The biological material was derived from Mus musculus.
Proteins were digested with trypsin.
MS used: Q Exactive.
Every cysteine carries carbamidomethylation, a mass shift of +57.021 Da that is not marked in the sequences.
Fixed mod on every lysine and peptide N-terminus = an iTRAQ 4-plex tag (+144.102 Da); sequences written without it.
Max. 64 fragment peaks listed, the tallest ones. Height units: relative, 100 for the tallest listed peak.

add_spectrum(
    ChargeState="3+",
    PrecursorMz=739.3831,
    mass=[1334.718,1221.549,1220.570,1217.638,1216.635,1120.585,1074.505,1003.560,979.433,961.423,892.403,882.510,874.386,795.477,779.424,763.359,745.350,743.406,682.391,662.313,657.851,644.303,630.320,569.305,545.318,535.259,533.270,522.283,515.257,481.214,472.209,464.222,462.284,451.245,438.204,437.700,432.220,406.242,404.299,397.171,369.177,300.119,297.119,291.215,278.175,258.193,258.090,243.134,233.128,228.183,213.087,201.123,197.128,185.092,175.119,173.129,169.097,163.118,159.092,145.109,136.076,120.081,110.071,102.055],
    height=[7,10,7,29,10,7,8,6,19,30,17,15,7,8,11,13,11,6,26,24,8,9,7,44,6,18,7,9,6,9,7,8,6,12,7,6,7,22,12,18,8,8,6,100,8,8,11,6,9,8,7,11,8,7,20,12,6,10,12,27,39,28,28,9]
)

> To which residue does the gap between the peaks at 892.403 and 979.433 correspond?
The gap equals 87.030 and corresponds to serine (S), which has a residue mass of 87.032.

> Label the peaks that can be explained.
291.22 = y1; 406.24 = y2; 569.31 = y3; 682.39 = y4; 795.48 = y5; 882.51 = y6; 432.22 = b3; 533.27 = b4; 662.31 = b5; 763.36 = b6; 892.40 = b7; 979.43 = b8; 1221.55 = b10; 515.26 = b4-H2O; 644.30 = b5-H2O; 745.35 = b6-H2O; 874.39 = b7-H2O; 961.42 = b8-H2O; 1074.51 = b9-H2O; 173.13 = int SL-CO; 201.12 = int SL; 243.13 = int LE; 102.06 = E immonium; 136.08 = Y immonium; 145.11 = cleaved tag

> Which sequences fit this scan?
DATTETESLEISLLYDK
Est. probability: 0.99